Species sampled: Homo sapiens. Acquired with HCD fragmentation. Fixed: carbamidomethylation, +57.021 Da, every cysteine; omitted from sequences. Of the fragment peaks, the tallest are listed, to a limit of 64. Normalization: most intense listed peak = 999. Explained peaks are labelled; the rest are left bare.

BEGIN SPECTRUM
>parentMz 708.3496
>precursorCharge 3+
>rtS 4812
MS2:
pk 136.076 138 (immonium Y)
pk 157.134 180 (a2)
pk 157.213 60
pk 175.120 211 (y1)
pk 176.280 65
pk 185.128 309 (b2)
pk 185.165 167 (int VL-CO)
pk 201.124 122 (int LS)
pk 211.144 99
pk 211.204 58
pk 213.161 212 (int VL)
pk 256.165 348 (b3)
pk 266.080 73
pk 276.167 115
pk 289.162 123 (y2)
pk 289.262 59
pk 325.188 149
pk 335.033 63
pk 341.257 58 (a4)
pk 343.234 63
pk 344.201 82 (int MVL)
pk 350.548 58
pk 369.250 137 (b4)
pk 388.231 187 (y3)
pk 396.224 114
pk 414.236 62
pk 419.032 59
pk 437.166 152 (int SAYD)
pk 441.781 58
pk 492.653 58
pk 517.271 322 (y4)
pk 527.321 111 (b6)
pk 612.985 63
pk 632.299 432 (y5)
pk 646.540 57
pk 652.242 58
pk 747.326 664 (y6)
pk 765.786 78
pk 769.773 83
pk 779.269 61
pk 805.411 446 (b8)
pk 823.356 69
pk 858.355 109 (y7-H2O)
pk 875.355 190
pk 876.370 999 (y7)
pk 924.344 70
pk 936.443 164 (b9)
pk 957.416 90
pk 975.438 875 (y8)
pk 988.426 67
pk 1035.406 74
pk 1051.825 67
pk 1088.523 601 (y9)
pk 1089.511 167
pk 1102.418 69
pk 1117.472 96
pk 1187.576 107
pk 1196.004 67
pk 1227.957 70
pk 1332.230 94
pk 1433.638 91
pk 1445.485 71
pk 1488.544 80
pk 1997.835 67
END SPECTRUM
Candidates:
  IAALSAYDMVLVEDDEVNR | high, 99%
Mods: none
Precursor mass error: +0.8 ppm
Explained intensity: 69%
Source protein: Guanine nucleotide-binding protein G(t) subunit alpha-1 (GNAT1, P11488)
Residues: 220-238
Taxon: Homo sapiens
Precursor neutral mass: 2122.027 Da